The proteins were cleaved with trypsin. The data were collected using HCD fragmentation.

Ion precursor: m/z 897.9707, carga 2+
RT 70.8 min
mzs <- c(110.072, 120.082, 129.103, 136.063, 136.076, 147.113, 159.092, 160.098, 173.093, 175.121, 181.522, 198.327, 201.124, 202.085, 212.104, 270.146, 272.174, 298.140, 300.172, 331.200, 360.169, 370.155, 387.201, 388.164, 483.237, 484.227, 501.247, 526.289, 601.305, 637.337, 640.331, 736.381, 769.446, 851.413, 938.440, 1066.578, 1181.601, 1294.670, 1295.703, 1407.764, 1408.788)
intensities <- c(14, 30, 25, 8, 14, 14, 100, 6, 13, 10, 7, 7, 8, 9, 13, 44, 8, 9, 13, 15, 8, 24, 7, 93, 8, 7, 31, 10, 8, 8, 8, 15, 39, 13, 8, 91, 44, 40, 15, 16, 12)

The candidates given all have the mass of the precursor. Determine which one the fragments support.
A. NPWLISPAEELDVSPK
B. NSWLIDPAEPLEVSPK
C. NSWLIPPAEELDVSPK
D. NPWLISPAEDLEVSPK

B
The counts of b and y ions that match are 3 for A, 10 for B, 8 for C and 3 for D.

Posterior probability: 0.99
Explained peaks: y1+ = 147.113, y3+ = 331.200, y7+ = 769.446, y10+ = 1066.578, y11+ = 1181.601, y12+ = 1294.670, y13+ = 1407.764, b2+ = 202.085, b3+ = 388.164, b4+ = 501.247, y1-H2O+ = 129.103, b3-H2O+ = 370.155, b4-H2O+ = 483.237, b4-NH3+ = 484.227, a3+ = 360.169, int(WL-CO) = 272.174, int(PAE) = 298.140, int(WL) = 300.172, int(SWL) = 387.201, int(PLEVS) = 526.289, immonium W = 159.092, immonium W 13C = 160.098